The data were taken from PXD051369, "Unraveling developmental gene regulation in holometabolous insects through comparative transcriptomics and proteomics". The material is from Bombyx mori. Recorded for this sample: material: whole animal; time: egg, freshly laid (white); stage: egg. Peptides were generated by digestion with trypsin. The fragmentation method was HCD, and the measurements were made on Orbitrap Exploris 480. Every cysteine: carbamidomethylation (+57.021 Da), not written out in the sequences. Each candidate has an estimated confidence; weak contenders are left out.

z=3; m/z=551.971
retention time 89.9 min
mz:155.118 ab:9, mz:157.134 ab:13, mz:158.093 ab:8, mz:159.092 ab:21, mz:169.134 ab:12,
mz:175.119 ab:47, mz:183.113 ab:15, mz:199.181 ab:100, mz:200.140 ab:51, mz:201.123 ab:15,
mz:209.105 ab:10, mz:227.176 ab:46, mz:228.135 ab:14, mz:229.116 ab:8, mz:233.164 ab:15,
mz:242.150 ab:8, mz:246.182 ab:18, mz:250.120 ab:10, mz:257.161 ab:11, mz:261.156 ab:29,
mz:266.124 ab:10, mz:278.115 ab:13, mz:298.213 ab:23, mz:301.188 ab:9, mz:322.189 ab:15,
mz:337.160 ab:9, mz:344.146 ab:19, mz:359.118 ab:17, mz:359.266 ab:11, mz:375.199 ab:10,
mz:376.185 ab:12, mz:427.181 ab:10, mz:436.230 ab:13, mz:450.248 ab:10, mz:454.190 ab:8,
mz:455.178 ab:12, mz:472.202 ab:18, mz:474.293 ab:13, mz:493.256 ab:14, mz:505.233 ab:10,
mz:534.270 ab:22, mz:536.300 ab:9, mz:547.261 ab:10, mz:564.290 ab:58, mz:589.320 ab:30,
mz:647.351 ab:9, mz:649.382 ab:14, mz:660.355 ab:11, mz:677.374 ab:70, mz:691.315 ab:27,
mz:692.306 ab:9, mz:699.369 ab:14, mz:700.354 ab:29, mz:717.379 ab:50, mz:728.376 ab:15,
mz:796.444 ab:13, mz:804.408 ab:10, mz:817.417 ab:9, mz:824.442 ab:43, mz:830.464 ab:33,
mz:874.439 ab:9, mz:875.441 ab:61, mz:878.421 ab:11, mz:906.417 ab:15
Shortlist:
  NIAHGALFLQDN[Deamidated]LVK (0.99)
PTMs: deamidation on N12 | Theoretical neutral mass: 1652.8886 Da | Observed mass: 1652.891 Da | Stretches of unproven order: N1-I2, A3-H4, V14-K15
Peak labels: 200.140 -> a(2), 228.135 -> b(2), 242.150 -> internal GAL, 246.182 -> y(2), 266.124 -> internal AHG, 322.189 -> internal IAH, 337.160 -> internal AHGA, 344.146 -> internal DN[Deamidated]L, 359.118 -> internal QDN[Deamidated], 359.266 -> y(3), 436.230 -> b(4), 472.202 -> internal LQDN[Deamidated], 474.293 -> y(4), 493.256 -> b(5), 547.261 -> b(6)-NH3, 564.290 -> b(6), 589.320 -> y(5), 649.382 -> a(7), 677.374 -> b(7), 699.369 -> y(6)-H2O, 700.354 -> y(6)-NH3, 717.379 -> y(6), 796.444 -> a(8), 824.442 -> b(8), 830.464 -> y(7)